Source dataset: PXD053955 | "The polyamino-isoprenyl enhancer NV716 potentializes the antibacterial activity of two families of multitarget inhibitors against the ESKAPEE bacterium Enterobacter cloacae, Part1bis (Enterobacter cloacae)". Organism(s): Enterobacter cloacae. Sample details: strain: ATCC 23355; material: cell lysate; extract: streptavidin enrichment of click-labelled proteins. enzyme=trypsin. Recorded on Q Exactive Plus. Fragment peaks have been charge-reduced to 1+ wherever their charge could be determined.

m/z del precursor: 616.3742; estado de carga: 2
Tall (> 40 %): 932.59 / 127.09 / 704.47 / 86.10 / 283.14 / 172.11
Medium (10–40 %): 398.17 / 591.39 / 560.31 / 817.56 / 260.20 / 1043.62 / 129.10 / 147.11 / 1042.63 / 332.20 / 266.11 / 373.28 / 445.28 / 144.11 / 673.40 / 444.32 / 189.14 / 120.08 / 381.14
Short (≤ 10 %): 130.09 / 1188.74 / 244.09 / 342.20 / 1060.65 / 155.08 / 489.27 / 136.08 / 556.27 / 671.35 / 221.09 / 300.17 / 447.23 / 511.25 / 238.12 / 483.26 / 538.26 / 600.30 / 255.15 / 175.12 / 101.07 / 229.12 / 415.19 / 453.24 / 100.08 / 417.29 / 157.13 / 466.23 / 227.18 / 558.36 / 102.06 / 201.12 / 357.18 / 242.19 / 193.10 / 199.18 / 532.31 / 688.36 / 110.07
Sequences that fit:
1) K[+43.0058]QDIIFAILK: probable, 85%
2) [+43.0058]-KQDIIFAILK: unlikely, 5%
These differ only in where the modification sits.
PTMs: carbamylation on K1 | Molecular formula: C58H98N14O15 | Mass error: +0.2 ppm | Matched intensity: 65% | Cleavages seen: 9 of 9 | Precursor neutral mass: 1230.734 Da | Stretches of unproven order: none
Labelled peaks (top candidate):
  86.10 L/I immonium
  101.07 Q immonium
  120.08 F immonium
  129.10 y1-18
  130.09 y1-17
  144.11 a1
  147.11 y1
  199.18 internal II-28
  201.12 internal DI-28
  227.18 internal II
  229.12 internal DI
  242.19 y2-18
  244.09 internal QD
  260.20 y2
  283.14 b2-17
  300.17 b2
  332.20 internal IFA
  342.20 internal DII
  357.18 internal QDI
  373.28 y3
  398.17 b3-17
  415.19 b3
  444.32 y4
  445.28 internal IIFA
  489.27 internal DIIF
  511.25 b4-17
  591.39 y5
  704.47 y6
  817.56 y7
  932.59 y8
  1042.63 y9-18
  1043.62 y9-17
  1060.65 y9